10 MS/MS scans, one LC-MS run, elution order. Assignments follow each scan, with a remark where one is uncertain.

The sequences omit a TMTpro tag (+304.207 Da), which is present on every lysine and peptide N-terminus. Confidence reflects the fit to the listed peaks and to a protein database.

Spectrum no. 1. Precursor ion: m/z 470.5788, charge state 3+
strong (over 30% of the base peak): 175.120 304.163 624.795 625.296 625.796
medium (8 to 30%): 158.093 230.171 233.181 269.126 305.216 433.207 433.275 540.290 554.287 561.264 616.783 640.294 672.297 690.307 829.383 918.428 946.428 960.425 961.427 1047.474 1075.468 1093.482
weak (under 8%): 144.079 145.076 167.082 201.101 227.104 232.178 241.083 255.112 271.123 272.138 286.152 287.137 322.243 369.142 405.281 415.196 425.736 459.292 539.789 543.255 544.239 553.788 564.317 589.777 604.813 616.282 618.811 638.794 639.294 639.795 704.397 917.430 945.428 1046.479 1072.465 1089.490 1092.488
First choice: QMREQEER
Est. probability: 0.99
Modifications: only the fixed ones | Calculated monoisotopic mass: 1408.7054 Da | Error: +6.5 ppm | Matched intensity: 42% | Bonds covered: 7 of 7 | Source protein: Glial fibrillary acidic protein (Gfap, P03995)
Identified fragments: 158.093 = y_1-NH3 | 175.120 = y_1 | 286.152 = y_2-H2O | 287.137 = y_2-NH3 | 304.163 = y_2 | 305.216 = cleaved tag | 405.281 = a_1 | 415.196 = y_3-H2O | 433.207 = y_3 | 433.275 = b_1 | 543.255 = y_4-H2O | 544.239 = y_4-NH3 | 553.788 = b_6^2+ | 561.264 = y_4 | 564.317 = b_2 | 672.297 = y_5-H2O | 690.307 = y_5 | 829.383 = y_6-NH3 | 960.425 = y_7-NH3 | 961.427 = y_7-NH3 iso1

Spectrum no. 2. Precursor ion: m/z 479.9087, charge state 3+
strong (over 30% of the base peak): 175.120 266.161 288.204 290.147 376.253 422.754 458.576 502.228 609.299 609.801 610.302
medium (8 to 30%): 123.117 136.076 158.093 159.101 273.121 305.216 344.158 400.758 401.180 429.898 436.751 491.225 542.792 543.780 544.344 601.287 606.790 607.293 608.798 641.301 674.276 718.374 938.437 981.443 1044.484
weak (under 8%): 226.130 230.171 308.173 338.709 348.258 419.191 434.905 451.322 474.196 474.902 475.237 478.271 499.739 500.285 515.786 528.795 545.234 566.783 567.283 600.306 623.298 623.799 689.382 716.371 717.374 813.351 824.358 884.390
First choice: APARGDM[+15.9949]EDR
Est. probability: 0.99
Modifications: oxidation on M7 | Calculated monoisotopic mass: 1436.7003 Da | Error: +2.8 ppm | Matched intensity: 39% | Bonds covered: 6 of 9 | Source protein: Rabphilin-3A (Rph3a, P47708)
Identified fragments: 158.093 = y_1-NH3 | 175.120 = y_1 | 273.121 = y_2-NH3 | 290.147 = y_2 | 305.216 = cleaved tag | 348.258 = a_1 | 376.253 = b_1 | 401.180 = y_3-H2O | 419.191 = y_3 | 436.751 = b_6^2+ | 458.576 = parent-CH4SO^3+ | 502.228 = y_4-CH4SO | 544.344 = b_3 | 623.298 = b_9-H2O^2+ | 623.799 = b_9-H2O^2+ iso1 | 674.276 = y_6-CH4SO

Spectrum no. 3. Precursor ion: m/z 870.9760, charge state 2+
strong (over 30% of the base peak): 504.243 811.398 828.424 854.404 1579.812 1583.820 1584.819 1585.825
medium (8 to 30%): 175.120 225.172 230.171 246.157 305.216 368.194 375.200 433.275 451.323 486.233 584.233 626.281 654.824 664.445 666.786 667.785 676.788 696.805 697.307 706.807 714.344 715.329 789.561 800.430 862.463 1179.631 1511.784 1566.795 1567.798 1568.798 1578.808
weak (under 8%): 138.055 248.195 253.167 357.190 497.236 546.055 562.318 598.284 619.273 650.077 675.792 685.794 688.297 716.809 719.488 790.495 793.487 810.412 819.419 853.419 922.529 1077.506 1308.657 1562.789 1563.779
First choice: QEQEEEGRK
Est. probability: 0.90
Modifications: only the fixed ones | Calculated monoisotopic mass: 1739.9299 Da | Error: +4.3 ppm | Matched intensity: 11% | Bonds covered: 6 of 8 | Source protein: Cytosolic acyl coenzyme A thioester hydrolase (Acot7, Q91V12)
Identified fragments: 305.216 = cleaved tag | 433.275 = b_1 | 451.323 = y_1 | 562.318 = b_2 | 664.445 = y_3 | 793.487 = y_4 | 819.419 = b_4 | 862.463 = parent-NH3^2+ | 922.529 = y_5 | 1077.506 = b_6 | 1179.631 = y_7

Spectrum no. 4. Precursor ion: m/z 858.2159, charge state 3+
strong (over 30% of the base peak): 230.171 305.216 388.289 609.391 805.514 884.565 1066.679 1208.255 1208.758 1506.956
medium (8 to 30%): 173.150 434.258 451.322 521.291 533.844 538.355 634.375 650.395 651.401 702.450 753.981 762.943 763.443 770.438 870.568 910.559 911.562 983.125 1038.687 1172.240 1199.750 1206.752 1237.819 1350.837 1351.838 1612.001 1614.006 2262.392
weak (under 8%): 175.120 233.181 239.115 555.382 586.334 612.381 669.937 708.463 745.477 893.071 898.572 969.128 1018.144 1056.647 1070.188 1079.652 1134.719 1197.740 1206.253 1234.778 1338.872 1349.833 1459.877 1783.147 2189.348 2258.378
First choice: ESLKPATKPVASK
Est. probability: 0.99
Modifications: only the fixed ones | Calculated monoisotopic mass: 2571.6106 Da | Error: +5.9 ppm | Matched intensity: 49% | Bonds covered: 11 of 12 | Source protein: Microtubule-associated protein 1B (Map1b, P14873)
Identified fragments: 305.216 = cleaved tag | 434.258 = b_1 | 451.322 = y_1 | 521.291 = b_2 | 533.844 = b_4^2+ | 538.355 = y_2 | 609.391 = y_3 | 634.375 = b_3 | 669.937 = y_7^2+ | 702.450 = int. KPAT | 708.463 = y_4 | 753.981 = y_9^2+ | 805.514 = y_5 | 884.565 = b_8^2+ | 898.572 = int. PATKPV | 1018.144 = b_11^2+ | 1038.687 = a_4 | 1066.679 = b_4 | 1070.188 = y_12^2+ | 1234.778 = b_6 | 1237.819 = y_6 | 1338.872 = y_7 | 1506.956 = y_9

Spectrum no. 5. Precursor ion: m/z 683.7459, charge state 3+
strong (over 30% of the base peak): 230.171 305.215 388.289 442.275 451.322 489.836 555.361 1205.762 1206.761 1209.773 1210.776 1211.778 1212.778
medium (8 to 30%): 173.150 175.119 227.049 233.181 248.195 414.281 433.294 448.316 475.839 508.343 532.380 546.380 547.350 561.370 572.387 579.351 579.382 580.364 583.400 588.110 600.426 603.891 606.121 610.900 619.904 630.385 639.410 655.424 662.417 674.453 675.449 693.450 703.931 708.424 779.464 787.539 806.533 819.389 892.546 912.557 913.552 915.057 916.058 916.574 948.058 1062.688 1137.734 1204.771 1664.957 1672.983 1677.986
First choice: KSVM[+15.9949]SLAEAGK
Est. probability: 0.90
Modifications: oxidation on M4 | Calculated monoisotopic mass: 2048.2121 Da | Error: +1.8 ppm | Matched intensity: 16% | Bonds covered: 6 of 10 | Source protein: Calretinin (Calb2, Q08331)
Identified fragments: 305.215 = cleaved tag | 451.322 = y_1 | 508.343 = y_2 | 561.370 = y_3-H2O | 579.351 = b_5^2+ | 579.382 = y_3 | 662.417 = parent-CH4SO^3+ | 708.424 = y_4 | 779.464 = y_5 | 892.546 = y_6

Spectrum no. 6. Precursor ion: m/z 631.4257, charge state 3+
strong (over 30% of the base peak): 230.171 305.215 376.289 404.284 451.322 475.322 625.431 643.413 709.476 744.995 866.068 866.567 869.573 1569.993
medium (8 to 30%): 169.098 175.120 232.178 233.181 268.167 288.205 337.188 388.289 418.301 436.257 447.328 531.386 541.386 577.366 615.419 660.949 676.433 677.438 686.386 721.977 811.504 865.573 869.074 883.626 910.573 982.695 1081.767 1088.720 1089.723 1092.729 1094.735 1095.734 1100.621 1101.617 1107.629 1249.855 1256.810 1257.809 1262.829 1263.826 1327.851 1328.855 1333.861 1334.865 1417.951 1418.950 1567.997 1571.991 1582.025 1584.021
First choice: VAPAPAVVKK
Est. probability: 0.99
Modifications: only the fixed ones | Calculated monoisotopic mass: 1891.2440 Da | Error: +5.9 ppm | Matched intensity: 52% | Bonds covered: 8 of 9 | Source protein: Large ribosomal subunit protein eL8 (Rpl7a, P12970)
Identified fragments: 169.098 = int. AP | 268.167 = int. PAV | 305.215 = cleaved tag | 337.188 = int. APAP | 376.289 = a_1 | 404.284 = b_1 | 436.257 = int. PAPAV | 447.328 = a_2 | 451.322 = y_1 | 475.322 = b_2 | 541.386 = y_4^2+ | 615.419 = a_4 | 625.431 = y_6^2+ | 643.413 = b_4 | 660.949 = y_7^2+ | 709.476 = y_8^2+ | 744.995 = y_9^2+ | 811.504 = b_6 | 883.626 = y_2 | 910.573 = b_7 | 982.695 = y_3 | 1081.767 = y_4 | 1249.855 = y_6 | 1417.951 = y_8 | 1418.950 = y_8 iso1

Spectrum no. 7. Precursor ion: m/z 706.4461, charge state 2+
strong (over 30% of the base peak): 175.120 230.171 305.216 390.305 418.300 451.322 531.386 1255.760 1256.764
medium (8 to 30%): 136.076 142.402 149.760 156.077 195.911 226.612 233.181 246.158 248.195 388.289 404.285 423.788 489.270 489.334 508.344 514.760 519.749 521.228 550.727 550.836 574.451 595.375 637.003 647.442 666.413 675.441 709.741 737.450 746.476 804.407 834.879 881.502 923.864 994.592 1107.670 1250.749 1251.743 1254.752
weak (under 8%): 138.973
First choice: LLGSAASGK
Est. probability: 0.99
Modifications: only the fixed ones | Calculated monoisotopic mass: 1410.8692 Da | Error: +6.0 ppm | Matched intensity: 44% | Bonds covered: 7 of 8 | Source protein: DNA/RNA-binding protein KIN17 (Kin, Q8K339)
Identified fragments: 305.216 = cleaved tag | 390.305 = a_1 | 418.300 = b_1 | 451.322 = y_1 | 508.344 = y_2 | 531.386 = b_2 | 595.375 = y_3 | 647.442 = a_4 | 666.413 = y_4 | 675.441 = b_4 | 737.450 = y_5 | 746.476 = b_5 | 881.502 = y_7 | 994.592 = y_8

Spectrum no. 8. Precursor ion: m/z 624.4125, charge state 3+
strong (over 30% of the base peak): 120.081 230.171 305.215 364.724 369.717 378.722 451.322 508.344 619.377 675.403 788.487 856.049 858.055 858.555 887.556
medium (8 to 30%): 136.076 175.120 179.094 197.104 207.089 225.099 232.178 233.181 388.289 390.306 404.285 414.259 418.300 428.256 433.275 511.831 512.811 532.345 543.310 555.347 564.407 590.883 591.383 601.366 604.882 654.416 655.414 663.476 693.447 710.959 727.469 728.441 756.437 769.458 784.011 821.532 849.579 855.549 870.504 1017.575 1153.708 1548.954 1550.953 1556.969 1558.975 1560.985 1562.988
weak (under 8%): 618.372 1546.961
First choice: LKGDSVVLK
Est. probability: 0.99
Modifications: only the fixed ones | Calculated monoisotopic mass: 1870.2073 Da | Error: +4.5 ppm | Matched intensity: 19% | Bonds covered: 6 of 8 | Source protein: Immunoglobulin superfamily member 8 (Igsf8, Q8R366)
Identified fragments: 305.215 = cleaved tag | 390.306 = a_1 | 418.300 = b_1 | 451.322 = y_1 | 511.831 = b_4^2+ | 555.347 = b_5^2+ | 564.407 = y_2 | 604.882 = b_6^2+ | 654.416 = b_7^2+ | 663.476 = y_3 | 710.959 = b_8^2+ | 727.469 = y_8^2+ | 849.579 = y_5

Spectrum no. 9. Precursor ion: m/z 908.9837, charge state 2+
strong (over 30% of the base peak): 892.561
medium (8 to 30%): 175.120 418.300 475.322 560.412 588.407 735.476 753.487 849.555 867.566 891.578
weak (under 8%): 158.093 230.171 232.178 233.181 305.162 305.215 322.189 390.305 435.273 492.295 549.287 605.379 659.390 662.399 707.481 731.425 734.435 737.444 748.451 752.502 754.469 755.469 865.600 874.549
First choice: EDVTMDEIEK
Est. probability: 0.60
Lower-ranked matches: none of these 0.40
Identified fragments: 305.215 = cleaved tag | 549.287 = b_2

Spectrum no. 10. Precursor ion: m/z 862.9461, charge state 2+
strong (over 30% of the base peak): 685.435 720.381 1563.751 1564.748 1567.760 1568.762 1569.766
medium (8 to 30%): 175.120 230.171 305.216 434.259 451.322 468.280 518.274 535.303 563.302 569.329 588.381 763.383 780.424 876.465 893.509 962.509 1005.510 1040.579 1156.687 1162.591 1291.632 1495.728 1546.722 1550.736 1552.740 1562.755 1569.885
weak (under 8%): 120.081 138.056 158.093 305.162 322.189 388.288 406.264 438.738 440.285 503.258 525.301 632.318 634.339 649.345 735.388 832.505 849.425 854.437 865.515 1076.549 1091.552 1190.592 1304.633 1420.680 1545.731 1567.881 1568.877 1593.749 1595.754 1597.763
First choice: EEAELEANNVFR
Est. probability: 0.99
Modifications: only the fixed ones | Calculated monoisotopic mass: 1723.8702 Da | Error: +4.3 ppm | Matched intensity: 32% | Bonds covered: 11 of 11 | Source protein: UMP-CMP kinase 2, mitochondrial (Cmpk2, Q3U5Q7)
Identified fragments: 120.081 = immonium F | 158.093 = y_1-NH3 | 175.120 = y_1 | 305.162 = y_2-NH3 | 305.216 = cleaved tag | 322.189 = y_2 | 406.264 = a_1 | 434.259 = b_1 | 518.274 = y_4-NH3 | 535.303 = y_4 | 563.302 = b_2 | 632.318 = y_5-NH3 | 634.339 = b_3 | 649.345 = y_5 | 720.381 = y_6 | 735.388 = a_4 | 763.383 = b_4 | 849.425 = y_7 | 854.437 = parent-NH3^2+ | 876.465 = b_5 | 962.509 = y_8 | 1005.510 = b_6 | 1076.549 = b_7 | 1091.552 = y_9 | 1162.591 = y_10 | 1190.592 = b_8 | 1291.632 = y_11 | 1304.633 = b_9
Likely interfering peptide: YTPNIFPHK [z=2] - 451.322 = y_1 | 569.329 = b_2 | 588.381 = y_2 | 685.435 = y_3 | 780.424 = b_4 | 832.505 = y_4 | 893.509 = b_5 | 1040.579 = b_6 | 1156.687 = y_7

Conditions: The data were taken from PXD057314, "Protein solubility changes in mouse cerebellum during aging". The specimen is from Mus musculus. The study examines how protein solubility in mouse cerebellum changes with age, profiling soluble and insoluble (insolubilome) tissue fractions. Samples were pooled in one 18-plex TMT set, and each run is one basic pH reverse phase fraction of that pooled mix. Peptides were produced with trypsin as the protease. Fragmentation by HCD; spectra measured on Orbitrap Exploris 480.